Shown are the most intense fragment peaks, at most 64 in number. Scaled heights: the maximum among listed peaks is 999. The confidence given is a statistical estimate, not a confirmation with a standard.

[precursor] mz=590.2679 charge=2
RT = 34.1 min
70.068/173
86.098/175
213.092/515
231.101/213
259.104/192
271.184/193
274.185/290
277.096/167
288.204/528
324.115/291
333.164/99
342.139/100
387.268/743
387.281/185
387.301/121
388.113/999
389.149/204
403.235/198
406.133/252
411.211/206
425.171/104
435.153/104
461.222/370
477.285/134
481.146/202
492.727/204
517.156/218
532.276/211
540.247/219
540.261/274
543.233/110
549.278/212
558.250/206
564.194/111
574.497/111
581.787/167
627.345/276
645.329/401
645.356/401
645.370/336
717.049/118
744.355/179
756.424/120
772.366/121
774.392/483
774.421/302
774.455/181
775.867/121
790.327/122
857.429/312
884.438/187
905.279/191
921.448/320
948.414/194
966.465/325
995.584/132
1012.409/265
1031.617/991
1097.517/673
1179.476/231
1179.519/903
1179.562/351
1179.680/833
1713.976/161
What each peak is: b3-H2O (388.113); parent (1179.519); y3 (387.268); y2 (288.204); y6 (774.392); y5 (645.356); y7²⁺ (461.222); y7 (921.448); y5-H2O (627.345); b3 (406.133); b4-H2O (517.156); a2 (231.101); L/I immonium (86.098)
Likeliest peptide: EEM(+15.99)EEEVRL - very strong
PTMs: oxidation on M3
Elemental formula: C47H78N12O21S
Matched intensity: 33%
Cleavages seen: 5 of 8
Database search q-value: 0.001
Protein match: SWI/SNF-related matrix-associated actin-dependent regulator of chromatin subfamily A member 2 (SMARCA2, P51531)
Protein positions: 1335-1343
Precursor neutral mass: 1178.521 Da
Residues whose order the peaks leave open: R8-L9

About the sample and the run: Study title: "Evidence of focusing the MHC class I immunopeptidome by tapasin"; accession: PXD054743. The sample under study is from Homo sapiens. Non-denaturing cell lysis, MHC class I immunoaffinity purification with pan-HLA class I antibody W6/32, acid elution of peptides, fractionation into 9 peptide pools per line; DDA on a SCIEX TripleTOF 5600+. Sample details: strain: LCL 721.220; material: B-lymphoblast cell line; genotype: HLA-B*44:05 with tapasin; extract: MHC class I immunoaffinity purified peptides, acid eluted; fraction: 6. Was there a digestion step? No, the peptides were measured without protease treatment. Data were collected on TripleTOF 5600.